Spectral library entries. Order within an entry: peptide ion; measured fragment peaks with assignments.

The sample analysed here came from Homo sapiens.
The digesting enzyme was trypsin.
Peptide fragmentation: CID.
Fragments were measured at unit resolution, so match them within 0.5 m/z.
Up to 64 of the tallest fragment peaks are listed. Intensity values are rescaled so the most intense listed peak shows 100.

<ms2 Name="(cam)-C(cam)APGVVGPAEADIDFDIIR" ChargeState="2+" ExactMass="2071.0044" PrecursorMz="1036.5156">
<x>353.31 525.27 542.24 543.38 624.40 641.50 663.52 681.58 698.51 723.66 766.97 774.25 778.59 779.58 883.92 886.96 891.67 892.89 893.70 910.97 928.04 928.72 959.77 984.22 984.87 995.67 1001.63 1006.69 1007.85 1010.10 1014.90 1018.98 1019.85 1023.65 1065.72 1077.81 1078.85 1121.73 1163.75 1181.60 1206.80 1294.76 1296.01 1374.96 1375.87 1376.93 1387.07 1409.95 1414.16 1431.92 1432.99 1433.97 1530.98 1532.02 1533.06 1630.19 1784.31 1785.18 1786.11 1898.13</x>
<relInt>1.7 1.9 4.5 1.7 3.8 4.6 2.1 1.1 1.9 1.1 1.1 1.0 4.3 1.3 2.3 1.1 2.6 100.0 16.8 1.1 2.4 1.6 2.6 4.1 2.2 2.1 1.9 3.9 1.7 1.1 1.5 2.1 3.8 1.4 1.1 4.0 1.4 1.3 1.3 1.8 2.0 1.5 1.1 7.9 6.5 1.5 1.1 1.5 1.2 28.2 26.0 5.8 11.2 9.6 3.2 1.1 11.6 6.3 3.4 1.0</relInt>
<ion>"" "" "" "" "b6-NH3" "b6" "y5" "" "b7" "" "" "" "y6" "y6 M+1" "" "" "y7" "y17++" "" "" "y18++" "" "" "" "" "b10" "" "y8" "y8 M+1" "" "" "" "" "" "" "y9" "y9 M+1" "" "" "" "y10" "b13" "" "y12" "y12 M+1" "" "" "" "" "y13" "y13 M+1" "" "y14" "y14 M+1" "" "" "y17" "y17 M+1" "" "b18"</ion>
</ms2>
Chance of being right: 90%